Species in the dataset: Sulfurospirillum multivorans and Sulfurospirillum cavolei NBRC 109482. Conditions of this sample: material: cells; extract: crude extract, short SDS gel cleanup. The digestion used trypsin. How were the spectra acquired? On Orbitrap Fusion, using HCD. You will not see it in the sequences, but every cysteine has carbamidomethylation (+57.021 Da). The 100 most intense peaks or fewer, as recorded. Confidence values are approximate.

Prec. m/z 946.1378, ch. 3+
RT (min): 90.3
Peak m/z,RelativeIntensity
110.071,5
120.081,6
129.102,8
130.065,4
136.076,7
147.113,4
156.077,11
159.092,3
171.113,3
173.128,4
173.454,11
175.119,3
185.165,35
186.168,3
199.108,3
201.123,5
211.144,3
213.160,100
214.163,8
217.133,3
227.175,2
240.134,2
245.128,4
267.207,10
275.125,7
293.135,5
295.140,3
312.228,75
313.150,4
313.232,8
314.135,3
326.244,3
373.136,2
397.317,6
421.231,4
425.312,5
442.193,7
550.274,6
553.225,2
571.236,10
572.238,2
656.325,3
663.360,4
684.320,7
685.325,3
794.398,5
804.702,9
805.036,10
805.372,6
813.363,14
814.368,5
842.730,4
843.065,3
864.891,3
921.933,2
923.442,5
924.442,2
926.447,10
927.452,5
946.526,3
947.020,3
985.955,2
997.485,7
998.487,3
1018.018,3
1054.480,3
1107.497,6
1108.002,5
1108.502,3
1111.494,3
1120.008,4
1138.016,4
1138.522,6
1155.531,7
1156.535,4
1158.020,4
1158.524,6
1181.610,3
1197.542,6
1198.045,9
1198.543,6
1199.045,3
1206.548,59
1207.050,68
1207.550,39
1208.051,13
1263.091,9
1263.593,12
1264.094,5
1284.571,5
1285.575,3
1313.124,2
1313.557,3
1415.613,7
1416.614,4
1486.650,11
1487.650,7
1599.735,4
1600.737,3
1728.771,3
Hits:
#1 VLVIPTNEELEIAMETMEMIEKHH	99%
Mods: none | Calculated mass: 2835.3857 Da | Precursor error: +2.1 ppm | Bond coverage: 20 of 23 | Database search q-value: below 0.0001 | Organism: Sulfurospirillum multivorans | Observed mass: 2835.392 Da | Residues the ladder does not order: V1-L2, N7-E8, E9-L10
Peak identities: 110.07 (immonium H), 156.08 (y1), 171.11 (int(PT-CO)), 185.17 (a2), 186.17 (a2 isotope), 199.11 (int(PT)), 211.14 (int(IP)), 213.16 (b2), 214.16 (b2 isotope), 275.13 (y2-H2O), 293.14 (y2), 295.14 (int(PTN-H2O)), 312.23 (b3), 313.15 (int(PTN)), 313.23 (b3 isotope), 326.24 (int(LVI)), 373.14 (int(NEE)), 397.32 (a4), 421.23 (y3), 425.31 (b4), 442.19 (int(PTNE)), 550.27 (y4), 571.24 (int(PTNEE)), 572.24 (int(PTNEE) isotope), 663.36 (y5), 684.32 (int(PTNEEL)), 685.33 (int(PTNEEL) isotope), 794.40 (y6), 864.89 (y14++), 923.44 (y7), 924.44 (y7 isotope), 985.96 (y16++), 1054.48 (y8), 1107.50 (y18++), 1108.00 (y18++ isotope), 1108.50 (y18++ 2nd isotope), 1155.53 (y9), 1156.54 (y9 isotope), 1158.02 (y19++), 1158.52 (y19++ isotope), 1197.54 (y20-H2O++), 1198.05 (y20-H2O++ isotope), 1198.54 (y20-H2O++ 2nd isotope), 1199.05 (y20-H2O++ 3rd isotope), 1206.55 (y20++), 1207.05 (y20++ isotope), 1207.55 (y20++ 2nd isotope), 1208.05 (y20++ 3rd isotope), 1263.09 (y21++), 1263.59 (y21++ isotope), 1264.09 (y21++ 2nd isotope), 1284.57 (y10), 1285.58 (y10 isotope), 1415.61 (y11), 1416.61 (y11 isotope), 1486.65 (y12), 1487.65 (y12 isotope), 1599.74 (y13), 1600.74 (y13 isotope), 1728.77 (y14)